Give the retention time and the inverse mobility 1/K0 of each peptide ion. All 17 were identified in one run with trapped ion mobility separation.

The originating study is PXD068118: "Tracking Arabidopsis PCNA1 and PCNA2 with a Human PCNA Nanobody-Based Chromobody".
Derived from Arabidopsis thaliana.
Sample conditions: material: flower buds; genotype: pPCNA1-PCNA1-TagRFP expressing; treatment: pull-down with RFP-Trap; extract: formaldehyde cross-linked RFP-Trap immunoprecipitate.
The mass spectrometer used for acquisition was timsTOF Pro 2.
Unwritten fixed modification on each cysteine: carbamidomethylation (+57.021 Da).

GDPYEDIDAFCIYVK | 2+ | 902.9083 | 67.9 min | 1.075
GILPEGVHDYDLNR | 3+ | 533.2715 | 40.5 min | 0.792
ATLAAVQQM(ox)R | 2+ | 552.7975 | 16.0 min | 0.824
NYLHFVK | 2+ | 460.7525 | 26.7 min | 0.816
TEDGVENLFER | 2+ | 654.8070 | 44.4 min | 0.926
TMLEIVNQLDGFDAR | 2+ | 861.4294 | 72.4 min | 1.082
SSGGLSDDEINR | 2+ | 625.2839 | 15.8 min | 0.882
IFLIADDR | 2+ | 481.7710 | 46.3 min | 0.820
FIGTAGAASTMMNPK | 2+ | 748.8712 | 37.5 min | 1.025
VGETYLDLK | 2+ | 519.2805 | 35.3 min | 0.839
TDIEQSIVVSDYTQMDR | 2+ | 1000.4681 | 51.3 min | 1.145
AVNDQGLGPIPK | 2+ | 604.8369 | 28.5 min | 0.906
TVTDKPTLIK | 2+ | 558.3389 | 18.5 min | 0.892
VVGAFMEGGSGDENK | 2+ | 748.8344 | 26.1 min | 0.977
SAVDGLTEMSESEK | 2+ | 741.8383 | 29.8 min | 0.990
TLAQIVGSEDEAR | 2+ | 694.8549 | 33.1 min | 0.959
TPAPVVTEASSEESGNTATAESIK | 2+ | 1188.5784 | 29.5 min | 1.219